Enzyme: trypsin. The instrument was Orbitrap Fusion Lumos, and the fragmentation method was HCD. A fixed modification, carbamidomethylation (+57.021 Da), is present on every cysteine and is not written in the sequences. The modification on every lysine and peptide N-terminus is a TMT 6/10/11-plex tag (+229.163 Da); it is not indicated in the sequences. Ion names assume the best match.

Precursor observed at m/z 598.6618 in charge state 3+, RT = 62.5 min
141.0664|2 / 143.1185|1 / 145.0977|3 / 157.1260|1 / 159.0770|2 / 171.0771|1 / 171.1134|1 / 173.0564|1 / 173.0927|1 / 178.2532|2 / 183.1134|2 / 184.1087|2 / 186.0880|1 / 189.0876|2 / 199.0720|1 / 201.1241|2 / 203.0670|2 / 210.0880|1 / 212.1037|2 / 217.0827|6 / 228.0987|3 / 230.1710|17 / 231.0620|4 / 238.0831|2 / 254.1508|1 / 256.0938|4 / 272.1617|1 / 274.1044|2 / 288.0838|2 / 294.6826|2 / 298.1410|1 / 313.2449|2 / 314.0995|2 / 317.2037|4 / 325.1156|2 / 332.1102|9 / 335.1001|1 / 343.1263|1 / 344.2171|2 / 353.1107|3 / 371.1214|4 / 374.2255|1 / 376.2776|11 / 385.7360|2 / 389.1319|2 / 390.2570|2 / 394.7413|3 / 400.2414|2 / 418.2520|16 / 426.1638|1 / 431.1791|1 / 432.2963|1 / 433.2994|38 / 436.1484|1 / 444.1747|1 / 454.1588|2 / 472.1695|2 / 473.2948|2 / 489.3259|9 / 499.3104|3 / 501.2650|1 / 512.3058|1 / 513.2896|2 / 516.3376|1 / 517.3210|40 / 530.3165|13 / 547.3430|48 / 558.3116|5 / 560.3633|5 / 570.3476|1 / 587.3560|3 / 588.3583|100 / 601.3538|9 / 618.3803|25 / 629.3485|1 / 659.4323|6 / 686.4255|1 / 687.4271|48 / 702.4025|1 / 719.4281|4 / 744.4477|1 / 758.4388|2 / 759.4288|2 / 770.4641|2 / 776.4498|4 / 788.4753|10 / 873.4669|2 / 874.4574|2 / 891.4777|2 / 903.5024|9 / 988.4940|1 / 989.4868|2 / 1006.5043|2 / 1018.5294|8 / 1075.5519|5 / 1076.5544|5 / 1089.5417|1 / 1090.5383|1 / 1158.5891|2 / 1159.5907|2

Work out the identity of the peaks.
* 376.2776 = y1
* 433.2994 = y2
* 547.3430 = y3
* 618.3803 = y4
* 719.4281 = y5
* 776.4498 = y6
* 891.4777 = y7
* 1006.5043 = y8
* 317.2037 = b1
* 418.2520 = b2
* 517.3210 = b3
* 588.3583 = b4
* 687.4271 = b5
* 788.4753 = b6
* 903.5024 = b7
* 1018.5294 = b8
* 1075.5519 = b9
* 530.3165 = y3-NH3
* 601.3538 = y4-NH3
* 702.4025 = y5-NH3
* 758.4388 = y6-H2O
* 759.4288 = y6-NH3
* 873.4669 = y7-H2O
* 874.4574 = y7-NH3
* 988.4940 = y8-H2O
* 989.4868 = y8-NH3
* 1089.5417 = y9-H2O
* 400.2414 = b2-H2O
* 499.3104 = b3-H2O
* 570.3476 = b4-H2O
* 770.4641 = b6-H2O
* 1158.5891 = b10-H2O
* 390.2570 = a2
* 489.3259 = a3
* 560.3633 = a4
* 659.4323 = a5
* 141.0664 = GT-H2O internal
* 143.1185 = VA-CO internal
* 145.0977 = TA-CO internal
* 159.0770 = GT internal
* 171.1134 = VA internal
* 173.0564 = DG internal
* 173.0927 = TA internal
* 183.1134 = TV-H2O internal
* 186.0880 = AN internal
* 189.0876 = TD-CO internal
* 199.0720 = TD-H2O internal
* 201.1241 = TV internal
* 203.0670 = DD-CO internal
* 217.0827 = TD internal
* 231.0620 = DD internal
* 254.1508 = TVA-H2O internal
* 256.0938 = DGT-H2O internal
* 272.1617 = TVA internal
* 274.1044 = DGT internal
* 288.0838 = DDG internal
* 314.0995 = TDD-H2O internal
* 332.1102 = TDD internal
* 389.1319 = TDDG internal
* 431.1791 = VTDD internal
* 230.1710 = intact tag
* 1076.5544 = b9 M+1
* 1090.5383 = y9-H2O M+1
* 1159.5907 = b10-H2O M+1

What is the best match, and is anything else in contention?
1. STVAVTDDGTANGK, 0.99